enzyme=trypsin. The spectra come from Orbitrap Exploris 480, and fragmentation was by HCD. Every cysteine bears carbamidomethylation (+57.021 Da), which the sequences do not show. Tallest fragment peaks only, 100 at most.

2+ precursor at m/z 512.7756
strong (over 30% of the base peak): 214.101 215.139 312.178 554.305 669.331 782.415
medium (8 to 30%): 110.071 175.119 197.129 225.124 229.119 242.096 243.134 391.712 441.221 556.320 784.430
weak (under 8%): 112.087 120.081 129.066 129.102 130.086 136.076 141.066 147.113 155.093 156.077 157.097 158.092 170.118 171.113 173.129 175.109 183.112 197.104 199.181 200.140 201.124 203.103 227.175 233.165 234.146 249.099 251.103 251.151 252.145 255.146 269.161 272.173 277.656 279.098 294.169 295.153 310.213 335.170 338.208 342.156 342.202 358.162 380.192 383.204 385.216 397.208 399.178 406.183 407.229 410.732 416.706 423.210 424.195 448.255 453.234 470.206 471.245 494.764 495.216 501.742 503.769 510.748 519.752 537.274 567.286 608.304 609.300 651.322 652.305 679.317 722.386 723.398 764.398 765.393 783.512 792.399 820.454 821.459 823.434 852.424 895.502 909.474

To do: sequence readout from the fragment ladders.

Precursor (2+) at m/z 512.7756: neutral mass 1023.537 Da.

y series, reading in from the C-terminus, initial value water plus a proton (19.018):
y1 175.119: +156.101 = R
y2 312.178: +137.059 = H
y3 441.221: +129.043 = E
y4 554.305: +113.084 = L/I
y5 669.331: +115.026 = D
y6 782.415: +113.084 = L/I
y7 895.502: +113.087 = L/I
What is left from the last y ion to MH+: 129.04 = E

From a start of one proton (1.007), the b ions read from the N-terminal end:
b2 243.134: +242.127 = a gap, perhaps E + L/I, or K + N
b4 471.245: +228.111 = a gap, perhaps D + L/I, or E + V, or M + P

Peptide matched to the spectrum: ELIDLEHR, computed mass 1023.535 Da. The masses do not tell L from I, so that choice is not read from the ladders.

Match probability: 0.99
Matched peaks: immonium H (110.07); immonium R-NH3 (112.09); y1-NH3 (158.09); y1 (175.12); int. LI-CO (199.18); int. ID-CO (201.12); a2 (215.14); b2-H2O (225.12); int. LI (227.18); int. ID (229.12); b2 (243.13); y4++ (277.66); y2-H2O (294.17); y2-NH3 (295.15); y2 (312.18); y5++ (335.17); b3-H2O (338.21); int. LID (342.20); int. DLE (358.16); int. LEH (380.19); y6++ (391.71); y3-H2O (423.21); y3-NH3 (424.20); y3 (441.22); y7++ (448.26); b4-H2O (453.23); b4 (471.25); p-H2O++ (503.77); y4-NH3 (537.27); y4 (554.31); y5-H2O (651.32); y5-NH3 (652.31); y5 (669.33); y6-NH3 (765.39); y6 (782.42); y7 (895.50)